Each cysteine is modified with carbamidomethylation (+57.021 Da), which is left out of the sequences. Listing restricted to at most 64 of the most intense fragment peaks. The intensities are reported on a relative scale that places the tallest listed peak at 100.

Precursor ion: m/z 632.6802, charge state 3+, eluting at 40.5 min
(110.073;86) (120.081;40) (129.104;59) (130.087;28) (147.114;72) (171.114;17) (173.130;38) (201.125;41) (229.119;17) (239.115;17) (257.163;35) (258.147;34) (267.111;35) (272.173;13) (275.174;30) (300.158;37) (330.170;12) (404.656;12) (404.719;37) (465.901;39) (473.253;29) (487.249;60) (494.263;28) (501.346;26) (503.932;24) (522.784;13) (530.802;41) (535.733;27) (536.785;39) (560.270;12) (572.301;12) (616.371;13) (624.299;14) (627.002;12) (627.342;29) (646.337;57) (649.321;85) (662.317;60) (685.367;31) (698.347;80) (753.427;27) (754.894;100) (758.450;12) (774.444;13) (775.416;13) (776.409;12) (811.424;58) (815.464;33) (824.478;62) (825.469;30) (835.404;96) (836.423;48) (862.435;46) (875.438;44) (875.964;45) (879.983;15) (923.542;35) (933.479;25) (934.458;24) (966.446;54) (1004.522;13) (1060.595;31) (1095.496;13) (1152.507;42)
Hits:
1. HEDKNLVHVAHDLIQK (prob. 99%)
PTMs: none | Molecular formula: C83H134N26O25 | Monoisotopic mass: 1895.0013 Da | Share of listed intensity explained: 51% | Bond coverage: 11 of 15 | From protein: Protein FAM118B (FAM118B, Q9BPY3) | Location: 95-110 | Order not fixed by the main ion series: D3-V7
Ions assigned: 147.114 is y1, 275.174 is y2, 501.346 is y4, 616.371 is y5, 753.427 is y6, 824.478 is y7, 923.542 is y8, 1060.595 is y9, 530.802 is y9(2+), 815.464 is y14(2+), 879.983 is y15(2+), 267.111 is b2, 836.423 is b7, 487.249 is b8(2+), 536.785 is b9(2+), 572.301 is b10(2+), 698.347 is b12(2+), 754.894 is b13(2+), 811.424 is b14(2+), 129.104 is y1-H2O, 130.087 is y1-NH3, 257.163 is y2-H2O, 258.147 is y2-NH3, 239.115 is a2, 627.002 is prec-NH3(3+), 171.114 is int VA, 201.125 is int DL-CO, 229.119 is int DL, 110.073 is immonium H

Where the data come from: Organism: Homo sapiens. Fragmentation: HCD.